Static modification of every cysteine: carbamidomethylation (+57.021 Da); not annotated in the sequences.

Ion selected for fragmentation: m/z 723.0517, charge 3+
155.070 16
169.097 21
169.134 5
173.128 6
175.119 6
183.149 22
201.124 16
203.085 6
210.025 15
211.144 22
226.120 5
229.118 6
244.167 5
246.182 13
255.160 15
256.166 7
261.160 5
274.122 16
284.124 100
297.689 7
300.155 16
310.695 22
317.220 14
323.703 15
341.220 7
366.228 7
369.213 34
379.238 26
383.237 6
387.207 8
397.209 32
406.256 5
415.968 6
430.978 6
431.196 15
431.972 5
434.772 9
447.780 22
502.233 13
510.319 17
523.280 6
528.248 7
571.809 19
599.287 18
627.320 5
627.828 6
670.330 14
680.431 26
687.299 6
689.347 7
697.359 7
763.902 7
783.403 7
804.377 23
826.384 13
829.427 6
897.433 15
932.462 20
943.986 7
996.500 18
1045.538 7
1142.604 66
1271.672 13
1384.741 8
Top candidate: IPADIMAALEPIKDNEEAVK
Confidence in the match: 0.99
Could also be: none close
Mods: none
Monoisotopic mass: 2166.1242 Da
Precursor error: +4.2 ppm
Stretches of unproven order: I1-P2, A3-D4, N15-E17, V19-K20
Explained peaks: 183.149 (a2), 211.144 (b2), 246.182 (y2), 256.166 (int. AAL), 274.122 (int. MAA), 284.124 (int. PAD), 300.155 (int. ADI), 317.220 (y3), 369.213 (a4), 387.207 (int. IMAA), 397.209 (b4), 431.196 (int. ADIM), 523.280 (y9++), 528.248 (int. PADIM), 571.809 (y10++), 599.287 (int. PADIMA), 627.320 (y11-H2O++), 689.347 (y6), 763.902 (y14++), 783.403 (b8), 804.377 (y7), 829.427 (y15++), 932.462 (y8), 1045.538 (y9), 1142.604 (y10), 1271.672 (y11), 1384.741 (y12)

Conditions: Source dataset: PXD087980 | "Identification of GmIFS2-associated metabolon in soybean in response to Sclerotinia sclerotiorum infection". Derived from Glycine max. Conditions of this sample: strain: Williams 82; material: stem; genotype: GmIFS2-YFP transgenic; treatment: Sclerotinia sclerotiorum infection; extract: anti-GFP co-immunoprecipitation. The peptides result from digestion with trypsin. The experiment used Q Exactive as its mass spectrometer.